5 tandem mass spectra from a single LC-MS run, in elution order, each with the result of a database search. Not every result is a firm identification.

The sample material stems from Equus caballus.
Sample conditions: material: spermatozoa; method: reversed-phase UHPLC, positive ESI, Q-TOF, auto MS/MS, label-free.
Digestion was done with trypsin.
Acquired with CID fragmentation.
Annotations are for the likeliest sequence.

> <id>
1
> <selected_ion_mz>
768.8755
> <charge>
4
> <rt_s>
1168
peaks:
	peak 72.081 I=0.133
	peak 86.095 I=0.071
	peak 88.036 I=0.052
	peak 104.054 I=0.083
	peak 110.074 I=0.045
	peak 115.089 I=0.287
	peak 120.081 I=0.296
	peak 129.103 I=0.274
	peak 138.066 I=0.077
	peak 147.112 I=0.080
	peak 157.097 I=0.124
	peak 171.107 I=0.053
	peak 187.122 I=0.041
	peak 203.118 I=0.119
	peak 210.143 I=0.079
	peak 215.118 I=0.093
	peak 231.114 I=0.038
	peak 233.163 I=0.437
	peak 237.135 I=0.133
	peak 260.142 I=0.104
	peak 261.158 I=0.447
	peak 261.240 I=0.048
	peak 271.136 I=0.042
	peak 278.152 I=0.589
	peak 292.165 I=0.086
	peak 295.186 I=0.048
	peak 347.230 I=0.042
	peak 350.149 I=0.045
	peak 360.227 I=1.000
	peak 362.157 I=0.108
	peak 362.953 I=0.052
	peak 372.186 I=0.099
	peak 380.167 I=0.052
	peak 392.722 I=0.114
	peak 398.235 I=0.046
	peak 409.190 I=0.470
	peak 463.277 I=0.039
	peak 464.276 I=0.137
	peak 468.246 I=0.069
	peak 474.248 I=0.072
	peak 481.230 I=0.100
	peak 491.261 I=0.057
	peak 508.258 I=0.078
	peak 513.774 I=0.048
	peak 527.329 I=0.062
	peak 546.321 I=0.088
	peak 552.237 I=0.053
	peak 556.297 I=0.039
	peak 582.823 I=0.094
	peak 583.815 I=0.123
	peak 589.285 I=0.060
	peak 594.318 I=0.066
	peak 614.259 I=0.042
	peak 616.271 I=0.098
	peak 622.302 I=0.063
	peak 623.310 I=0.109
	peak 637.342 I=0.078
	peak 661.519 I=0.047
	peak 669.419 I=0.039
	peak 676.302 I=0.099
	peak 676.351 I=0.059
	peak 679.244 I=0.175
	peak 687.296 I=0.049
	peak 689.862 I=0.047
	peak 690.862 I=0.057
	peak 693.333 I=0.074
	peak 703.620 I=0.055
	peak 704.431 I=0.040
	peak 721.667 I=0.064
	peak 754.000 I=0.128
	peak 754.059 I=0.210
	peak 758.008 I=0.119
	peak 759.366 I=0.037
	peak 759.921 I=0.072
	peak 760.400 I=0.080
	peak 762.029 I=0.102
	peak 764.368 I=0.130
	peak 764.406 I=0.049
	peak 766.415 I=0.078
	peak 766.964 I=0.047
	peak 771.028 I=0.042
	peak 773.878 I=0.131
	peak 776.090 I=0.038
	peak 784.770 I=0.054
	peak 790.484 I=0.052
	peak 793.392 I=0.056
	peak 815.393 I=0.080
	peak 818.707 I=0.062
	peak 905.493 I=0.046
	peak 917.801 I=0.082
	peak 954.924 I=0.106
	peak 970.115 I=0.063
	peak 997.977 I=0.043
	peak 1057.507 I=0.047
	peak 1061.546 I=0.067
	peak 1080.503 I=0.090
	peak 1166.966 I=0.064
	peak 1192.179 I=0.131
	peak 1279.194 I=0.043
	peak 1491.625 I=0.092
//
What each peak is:
147.112	y1
905.493	y9
582.823	y11++
689.862	y13++
237.135	b2
409.190	b4
693.333	b7
954.924	b19++
129.103	y1-H2O
474.248	y5-NH3
773.878	y15-H2O++
676.302	b7-NH3
764.368	p-H2O++++
72.081	Imm-V
86.095	Imm-L/I
104.054	Imm-M
110.074	Imm-H
Leading candidate: HVGDLGNVTADEN(deam)GKADVDMKDSVISLSGK
Match probability: 20%
Alternatives: HVGDLGN(deam)VTADENGKADVDMKDSVISLSGK [10%]; another sequence or form [70%]
These differ only in where the modification sits.

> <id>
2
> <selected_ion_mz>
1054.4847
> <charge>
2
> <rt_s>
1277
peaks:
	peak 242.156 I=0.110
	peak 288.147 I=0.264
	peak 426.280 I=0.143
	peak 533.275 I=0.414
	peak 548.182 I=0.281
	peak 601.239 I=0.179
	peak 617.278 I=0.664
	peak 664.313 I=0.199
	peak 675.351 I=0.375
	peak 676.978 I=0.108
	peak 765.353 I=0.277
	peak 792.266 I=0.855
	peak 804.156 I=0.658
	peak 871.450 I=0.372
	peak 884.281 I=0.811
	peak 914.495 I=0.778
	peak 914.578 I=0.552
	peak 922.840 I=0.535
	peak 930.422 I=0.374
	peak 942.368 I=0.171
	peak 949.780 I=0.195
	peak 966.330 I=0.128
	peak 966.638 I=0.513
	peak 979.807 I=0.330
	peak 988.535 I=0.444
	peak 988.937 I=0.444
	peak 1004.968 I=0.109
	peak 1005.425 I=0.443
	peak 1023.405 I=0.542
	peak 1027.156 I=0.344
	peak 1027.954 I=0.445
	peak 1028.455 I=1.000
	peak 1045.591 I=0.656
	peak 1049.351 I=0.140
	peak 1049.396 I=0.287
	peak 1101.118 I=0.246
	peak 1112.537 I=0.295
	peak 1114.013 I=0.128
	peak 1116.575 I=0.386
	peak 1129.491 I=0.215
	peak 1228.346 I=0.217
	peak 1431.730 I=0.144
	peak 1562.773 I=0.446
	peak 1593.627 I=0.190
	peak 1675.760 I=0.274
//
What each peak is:
664.313	y6
988.535	y9
1116.575	y10
1431.730	y13
1562.773	y14
792.266	b7
930.422	b17-NH3++
Leading candidate: GPMMEMN(deam)SIQPVKETTTNV
Match probability: 85%
Alternatives: another sequence or form [15%]
Mods: deamidation on N7 | Matched intensity: 17% | Bond coverage: 6 of 18

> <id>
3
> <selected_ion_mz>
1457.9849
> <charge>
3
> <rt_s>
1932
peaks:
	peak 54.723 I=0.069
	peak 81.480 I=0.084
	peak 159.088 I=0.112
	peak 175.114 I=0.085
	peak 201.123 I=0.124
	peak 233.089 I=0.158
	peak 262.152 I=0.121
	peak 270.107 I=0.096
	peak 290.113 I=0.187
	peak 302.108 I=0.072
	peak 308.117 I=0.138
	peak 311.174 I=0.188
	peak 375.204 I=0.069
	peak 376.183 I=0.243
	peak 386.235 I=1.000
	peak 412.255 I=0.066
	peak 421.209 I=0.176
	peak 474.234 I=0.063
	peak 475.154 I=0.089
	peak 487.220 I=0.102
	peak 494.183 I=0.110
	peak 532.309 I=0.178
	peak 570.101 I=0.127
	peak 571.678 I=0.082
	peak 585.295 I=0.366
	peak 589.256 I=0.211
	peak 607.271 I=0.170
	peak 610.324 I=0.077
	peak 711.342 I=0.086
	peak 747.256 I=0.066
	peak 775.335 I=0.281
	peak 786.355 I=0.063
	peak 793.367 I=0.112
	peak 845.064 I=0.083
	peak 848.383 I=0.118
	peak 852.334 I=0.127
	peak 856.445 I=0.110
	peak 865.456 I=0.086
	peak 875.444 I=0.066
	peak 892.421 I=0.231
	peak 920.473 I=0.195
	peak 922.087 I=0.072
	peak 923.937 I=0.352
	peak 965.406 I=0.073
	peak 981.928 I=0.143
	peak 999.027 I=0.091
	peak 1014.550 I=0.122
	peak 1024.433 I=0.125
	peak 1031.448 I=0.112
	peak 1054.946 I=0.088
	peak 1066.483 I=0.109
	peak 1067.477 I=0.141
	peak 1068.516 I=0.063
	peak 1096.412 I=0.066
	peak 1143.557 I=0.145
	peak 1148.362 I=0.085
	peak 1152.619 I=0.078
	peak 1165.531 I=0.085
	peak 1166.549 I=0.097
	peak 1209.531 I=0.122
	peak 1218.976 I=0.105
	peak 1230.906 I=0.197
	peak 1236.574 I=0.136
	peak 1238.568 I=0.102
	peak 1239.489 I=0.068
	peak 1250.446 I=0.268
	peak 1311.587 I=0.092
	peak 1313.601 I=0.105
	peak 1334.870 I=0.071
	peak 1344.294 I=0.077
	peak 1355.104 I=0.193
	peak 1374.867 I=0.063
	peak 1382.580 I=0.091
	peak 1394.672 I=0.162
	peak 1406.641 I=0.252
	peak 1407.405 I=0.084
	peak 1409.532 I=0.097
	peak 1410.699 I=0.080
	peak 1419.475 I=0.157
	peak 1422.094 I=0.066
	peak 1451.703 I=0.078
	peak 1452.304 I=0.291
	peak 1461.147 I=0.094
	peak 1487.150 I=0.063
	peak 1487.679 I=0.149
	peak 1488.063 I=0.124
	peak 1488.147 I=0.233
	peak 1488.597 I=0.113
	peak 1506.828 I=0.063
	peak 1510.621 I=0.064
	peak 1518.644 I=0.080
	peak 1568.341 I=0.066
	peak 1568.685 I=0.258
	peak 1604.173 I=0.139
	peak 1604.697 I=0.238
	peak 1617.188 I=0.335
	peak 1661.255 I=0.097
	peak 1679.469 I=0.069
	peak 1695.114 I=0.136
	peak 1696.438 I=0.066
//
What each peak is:
262.152	y2
1394.672	y13
923.937	y17++
1066.483	y20++
1209.531	y23++
1311.587	y25++
1355.104	y26++
1487.150	y28++
1568.685	y29++
421.209	b4
607.271	b6
793.367	b7
892.421	b8
1165.531	b10
1236.574	b11
290.113	b3-H2O
474.234	b5-H2O
589.256	b6-H2O
775.335	b7-H2O
1452.304	p-NH3+++
375.204	int(FQV)
Leading candidate: GYSLADWVC(cam)LAYYTSGFNTAAVDHEADGSTNN(deam)GIFQVNSR
Match probability: 50%
Alternatives: GYSLADWVC(cam)LAYYTSGFNTAAVDHEADGSTNNGIFQVN(deam)SR [20%]; GYSLADWVC(cam)LAYYTSGFNTAAVDHEADGSTN(deam)NGIFQVNSR [10%]; GYSLADWVC(cam)LAYYTSGFNTAAVDHEADGSTNNGIFQ(deam)VNSR [5%]
These differ only in where the modification sits.

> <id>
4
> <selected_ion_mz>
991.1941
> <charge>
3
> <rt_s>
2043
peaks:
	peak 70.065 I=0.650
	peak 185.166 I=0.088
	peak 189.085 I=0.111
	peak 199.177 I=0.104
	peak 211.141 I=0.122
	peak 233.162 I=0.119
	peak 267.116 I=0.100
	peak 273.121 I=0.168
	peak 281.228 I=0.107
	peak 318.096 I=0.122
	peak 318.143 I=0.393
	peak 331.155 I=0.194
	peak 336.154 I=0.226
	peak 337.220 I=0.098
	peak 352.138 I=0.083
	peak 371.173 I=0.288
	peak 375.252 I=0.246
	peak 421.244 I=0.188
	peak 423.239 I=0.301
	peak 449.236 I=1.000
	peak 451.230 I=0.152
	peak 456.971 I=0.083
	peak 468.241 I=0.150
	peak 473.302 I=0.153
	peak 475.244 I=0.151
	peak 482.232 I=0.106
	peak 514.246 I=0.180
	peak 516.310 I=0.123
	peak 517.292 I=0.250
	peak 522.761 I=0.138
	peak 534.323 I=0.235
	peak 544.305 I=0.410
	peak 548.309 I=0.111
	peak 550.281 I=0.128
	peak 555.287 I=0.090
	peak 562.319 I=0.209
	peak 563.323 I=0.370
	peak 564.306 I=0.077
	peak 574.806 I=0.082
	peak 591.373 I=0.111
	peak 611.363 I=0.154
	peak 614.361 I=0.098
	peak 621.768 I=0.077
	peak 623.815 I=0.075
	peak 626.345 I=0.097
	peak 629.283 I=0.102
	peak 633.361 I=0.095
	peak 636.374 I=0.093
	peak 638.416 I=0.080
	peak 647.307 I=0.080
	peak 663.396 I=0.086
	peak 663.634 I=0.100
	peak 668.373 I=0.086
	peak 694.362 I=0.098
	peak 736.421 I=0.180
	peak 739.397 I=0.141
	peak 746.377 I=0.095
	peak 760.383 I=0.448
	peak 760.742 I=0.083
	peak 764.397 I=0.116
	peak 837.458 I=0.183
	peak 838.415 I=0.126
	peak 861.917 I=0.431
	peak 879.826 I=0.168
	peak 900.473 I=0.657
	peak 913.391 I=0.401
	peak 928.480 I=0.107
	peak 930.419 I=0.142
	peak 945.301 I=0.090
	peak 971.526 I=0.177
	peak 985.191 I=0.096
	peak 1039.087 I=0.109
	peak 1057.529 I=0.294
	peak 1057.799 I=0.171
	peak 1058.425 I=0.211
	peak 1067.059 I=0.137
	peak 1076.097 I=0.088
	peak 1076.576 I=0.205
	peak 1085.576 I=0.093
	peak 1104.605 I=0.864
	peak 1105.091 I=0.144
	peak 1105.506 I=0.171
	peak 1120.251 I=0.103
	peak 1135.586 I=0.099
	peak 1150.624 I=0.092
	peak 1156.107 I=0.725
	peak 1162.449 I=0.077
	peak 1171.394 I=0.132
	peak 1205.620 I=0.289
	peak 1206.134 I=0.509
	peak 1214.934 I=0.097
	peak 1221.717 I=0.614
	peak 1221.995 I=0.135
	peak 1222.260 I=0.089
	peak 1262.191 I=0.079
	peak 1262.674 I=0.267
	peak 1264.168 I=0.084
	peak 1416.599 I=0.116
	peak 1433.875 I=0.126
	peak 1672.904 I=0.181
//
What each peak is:
468.241	y4
1135.586	y10
1076.097	y20++
1104.605	y21++
1156.107	y22++
1205.620	y23++
1262.191	y24++
189.085	b2
336.154	b3
449.236	b4
562.319	b5
764.397	b7
563.323	y5-H2O
564.306	y5-NH3
318.143	b3-H2O
544.305	b5-H2O
746.377	b7-H2O
900.473	b9-H2O
421.244	a4
534.323	a5
985.191	p-H2O+++
371.173	int(CGPL)
70.065	Imm-P
Leading candidate: STFILVCGPLALIQTAAHPNLETLGYTK
Match probability: 90%
Mods: none | Matched intensity: 38% | Bond coverage: 9 of 27

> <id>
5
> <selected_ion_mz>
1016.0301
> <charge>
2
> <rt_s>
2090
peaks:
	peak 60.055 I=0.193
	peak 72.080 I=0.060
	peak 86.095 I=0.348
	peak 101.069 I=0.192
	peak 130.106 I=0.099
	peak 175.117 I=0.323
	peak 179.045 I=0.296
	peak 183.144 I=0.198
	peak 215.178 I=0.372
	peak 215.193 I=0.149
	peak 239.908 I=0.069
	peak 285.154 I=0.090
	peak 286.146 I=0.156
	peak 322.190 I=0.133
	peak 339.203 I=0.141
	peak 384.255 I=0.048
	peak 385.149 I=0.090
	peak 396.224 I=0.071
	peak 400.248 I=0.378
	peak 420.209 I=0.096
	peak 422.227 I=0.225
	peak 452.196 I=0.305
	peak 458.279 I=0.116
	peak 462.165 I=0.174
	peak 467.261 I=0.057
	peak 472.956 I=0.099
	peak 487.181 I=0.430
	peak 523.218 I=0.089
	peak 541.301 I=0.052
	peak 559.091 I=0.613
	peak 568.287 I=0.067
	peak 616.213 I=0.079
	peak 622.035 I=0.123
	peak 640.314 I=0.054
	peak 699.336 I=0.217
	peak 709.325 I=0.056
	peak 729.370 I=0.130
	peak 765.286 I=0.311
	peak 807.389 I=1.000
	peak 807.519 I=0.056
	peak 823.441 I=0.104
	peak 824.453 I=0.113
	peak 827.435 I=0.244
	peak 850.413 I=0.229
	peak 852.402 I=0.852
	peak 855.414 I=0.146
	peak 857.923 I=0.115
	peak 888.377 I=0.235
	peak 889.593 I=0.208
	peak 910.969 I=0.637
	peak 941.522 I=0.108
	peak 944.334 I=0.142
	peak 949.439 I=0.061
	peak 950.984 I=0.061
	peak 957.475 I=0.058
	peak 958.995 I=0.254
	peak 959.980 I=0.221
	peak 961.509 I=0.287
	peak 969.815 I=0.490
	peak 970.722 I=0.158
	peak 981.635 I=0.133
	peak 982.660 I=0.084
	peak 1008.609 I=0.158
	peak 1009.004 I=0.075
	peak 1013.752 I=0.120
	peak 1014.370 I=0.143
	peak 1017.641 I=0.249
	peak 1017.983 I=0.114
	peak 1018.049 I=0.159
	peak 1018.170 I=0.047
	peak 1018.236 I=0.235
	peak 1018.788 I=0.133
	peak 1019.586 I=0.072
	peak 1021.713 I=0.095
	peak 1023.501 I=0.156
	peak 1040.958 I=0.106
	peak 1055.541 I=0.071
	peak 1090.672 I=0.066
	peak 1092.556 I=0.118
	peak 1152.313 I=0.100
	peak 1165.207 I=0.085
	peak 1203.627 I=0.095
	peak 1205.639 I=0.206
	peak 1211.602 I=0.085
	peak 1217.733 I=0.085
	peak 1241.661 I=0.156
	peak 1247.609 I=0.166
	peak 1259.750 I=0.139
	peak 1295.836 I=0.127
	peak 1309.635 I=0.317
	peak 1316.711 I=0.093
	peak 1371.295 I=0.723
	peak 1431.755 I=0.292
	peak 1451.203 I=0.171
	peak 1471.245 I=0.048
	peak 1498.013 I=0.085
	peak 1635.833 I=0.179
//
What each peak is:
175.117	y1
961.509	y8
1203.627	y10
1316.711	y11
1431.755	y12
1635.833	y14
910.969	y16++
339.203	b3
396.224	b4
941.522	b9
384.255	y3-NH3
950.984	y17-NH3++
86.095	Imm-L/I
Leading candidate: IPQGFGN(deam)LLEGLTC(cam)EILR
Match probability: 75%
Alternatives: another sequence or form [25%]